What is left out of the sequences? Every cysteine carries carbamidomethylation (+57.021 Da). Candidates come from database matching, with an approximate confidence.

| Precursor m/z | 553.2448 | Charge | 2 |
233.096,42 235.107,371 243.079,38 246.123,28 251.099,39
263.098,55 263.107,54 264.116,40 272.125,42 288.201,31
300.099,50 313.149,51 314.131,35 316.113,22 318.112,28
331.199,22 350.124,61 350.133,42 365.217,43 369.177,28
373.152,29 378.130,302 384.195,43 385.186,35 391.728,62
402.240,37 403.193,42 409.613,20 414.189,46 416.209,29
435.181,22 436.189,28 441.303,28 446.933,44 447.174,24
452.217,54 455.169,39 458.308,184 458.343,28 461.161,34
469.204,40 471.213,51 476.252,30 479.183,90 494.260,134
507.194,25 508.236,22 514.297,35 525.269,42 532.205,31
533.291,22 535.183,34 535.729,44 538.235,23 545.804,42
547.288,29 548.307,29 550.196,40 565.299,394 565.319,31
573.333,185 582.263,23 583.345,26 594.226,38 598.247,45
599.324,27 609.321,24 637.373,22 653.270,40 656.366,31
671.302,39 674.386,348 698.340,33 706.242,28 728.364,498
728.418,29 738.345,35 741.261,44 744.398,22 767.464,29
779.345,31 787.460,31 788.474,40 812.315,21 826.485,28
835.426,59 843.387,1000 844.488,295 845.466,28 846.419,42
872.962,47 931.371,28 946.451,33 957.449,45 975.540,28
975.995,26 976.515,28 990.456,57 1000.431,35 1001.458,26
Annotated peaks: y7 at 843.387; y6 at 728.364; y5 at 565.299; a2 at 235.107; b3 at 378.130; y4 at 494.260; y8 at 990.456; b2 at 263.098; b6 at 741.261; y3 at 365.217; int AEA at 272.125; a3 at 350.133; b5-18 at 594.226; y4-18 at 476.252; y5-18 at 547.288; b7 at 812.315
Best match: DFDYAEAFK
Est. probability: 99%
Mods: none
Theoretical neutral mass: 1104.4764 Da
Intensity explained: 45%
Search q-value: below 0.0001
Protein match: Catalase-peroxidase (katG, A5FD11)
Residues: 54-62
Taxon: Flavobacterium johnsoniae
Further peaks fit a co-eluting peptide: EMGLTDGLIR [z=2] - y2 at 288.201; b3 at 318.112; y4 at 458.308; y5 at 573.333; y6 at 674.386; y8 at 844.488

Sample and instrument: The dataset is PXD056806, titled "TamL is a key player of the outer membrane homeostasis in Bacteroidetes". This one is from Flavobacterium johnsoniae. The sample: medium: CYE medium. Protease: trypsin. Data were collected on timsTOF Pro.